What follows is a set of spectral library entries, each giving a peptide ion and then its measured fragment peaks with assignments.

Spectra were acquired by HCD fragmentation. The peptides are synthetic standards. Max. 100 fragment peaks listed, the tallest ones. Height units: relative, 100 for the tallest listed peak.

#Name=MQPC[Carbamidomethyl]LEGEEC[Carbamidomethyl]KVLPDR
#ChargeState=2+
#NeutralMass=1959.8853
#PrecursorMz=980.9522
Peak	mz	I(rel) (%)	annotation
1	104.053	6	immonium M
2	147.384	1
3	147.391	2
4	147.398	2
5	147.405	2
6	147.413	2
7	147.426	3
8	147.434	2
9	147.441	2
10	147.448	2
11	147.455	1
12	149.074	6
13	175.119	5	y1
14	219.877	1
15	230.096	2	int PC[Carbamidomethyl]-CO
16	243.080	4	b2-NH3
17	258.091	8	int PC[Carbamidomethyl]
18	260.106	14	b2
19	287.214	1
20	310.062	1
21	357.177	1
22	369.124	2
23	370.172	2	y3-NH3
24	371.174	4	int PC[Carbamidomethyl]L
25	387.199	20	y3
26	417.144	4
27	427.198	1
28	444.191	28
29	475.182	1
30	497.853	1
31	500.219	6	int PC[Carbamidomethyl]LE
32	500.283	12	y4
33	500.695	1
34	502.233	2
35	519.247	1
36	530.231	4
37	533.560	1
38	580.226	1
39	599.252	3
40	599.351	4	y5
41	617.260	3
42	630.276	2	b5
43	631.724	2
44	635.341	2
45	686.284	2	int PC[Carbamidomethyl]LEGE
46	698.320	3
47	723.353	2
48	751.380	20
49	759.318	2	b6
50	802.877	3	y13²⁺
51	803.378	3	y13²⁺+i
52	805.893	2
53	842.396	4	y14-H2O²⁺
54	851.401	100	y14²⁺
55	852.001	2
56	857.090	1
57	887.480	3	y7
58	906.424	2	y15-H2O²⁺
59	906.922	4	y15-NH3²⁺
60	913.238	1
61	914.945	1
62	915.931	3
63	916.418	1
64	921.405	2
65	937.475	1
66	948.916	3
67	949.421	5
68	963.437	7
69	972.465	5
70	972.944	6
71	973.431	1
72	974.840	1
73	978.417	1
74	986.355	1
75	1016.524	3	y8
76	1077.537	1
77	1086.806	1
78	1103.447	3
79	1145.558	2	y9
80	1146.567	2	y9+i
81	1188.462	1
82	1202.591	13	y10
83	1315.608	4
84	1317.857	2
85	1331.627	7	y11
86	1335.649	1
87	1405.784	1
88	1444.712	5	y12
89	1461.613	3	b12
90	1492.488	2
91	1524.073	1
92	1527.681	2
93	1574.693	3	b13
94	1575.700	4	b13+i
95	1604.740	1	y13
96	1652.136	2
97	1679.405	1
98	1701.801	16	y14
99	1812.225	2
100	1903.310	1
//
Chance of being right: 99%

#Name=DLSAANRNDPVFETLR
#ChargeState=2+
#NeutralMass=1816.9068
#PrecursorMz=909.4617
Peak	mz	I(rel) (%)	annotation
1	129.103	2
2	147.113	2
3	175.119	6	y1
4	240.133	2
5	288.204	2	y2
6	314.127	2
7	369.177	2	b4-H2O
8	372.225	2	y3-NH3
9	389.253	6	y3
10	424.225	3
11	518.295	2	y4
12	526.711	2
13	611.829	2
14	638.793	2
15	639.301	2
16	648.350	2
17	660.304	2
18	665.492	1
19	728.349	2
20	775.569	2
21	813.414	2	b15-H2O²⁺
22	831.440	2
23	842.411	4	b8
24	844.458	2	y7-NH3
25	845.419	5
26	846.381	2
27	847.400	2
28	851.948	64	y15²⁺
29	855.409	4
30	855.915	6
31	859.421	2
32	860.425	2
33	861.485	100	y7
34	865.413	2
35	869.914	2
36	876.925	8
37	877.419	32
38	878.446	3
39	878.933	4
40	880.937	4
41	886.955	7
42	887.451	12
43	888.433	7
44	889.449	2
45	890.913	2
46	891.436	6
47	892.441	8
48	897.113	2
49	899.936	15
50	900.450	40	parent-H2O²⁺
51	900.950	70	parent-NH3²⁺
52	902.439	2
53	903.100	2
54	903.414	2
55	903.811	2
56	905.459	2
57	917.180	3
58	940.417	3	b9-NH3
59	957.439	95	b9
60	976.495	2	y8
61	1022.469	2
62	1050.788	1
63	1090.564	3	y9
64	1109.522	2
65	1115.772	2
66	1153.564	3	b11
67	1176.060	2
68	1234.613	2
69	1252.360	2
70	1258.065	2
71	1261.877	2
72	1276.576	5
73	1277.598	3
74	1281.120	2
75	1300.624	2	b12
76	1343.668	3	y11-NH3
77	1414.705	2	y12-NH3
78	1429.669	5	b13
79	1494.795	2
80	1547.422	1
81	1643.788	4	b15
82	1789.098	2
//
Chance of being right: 99%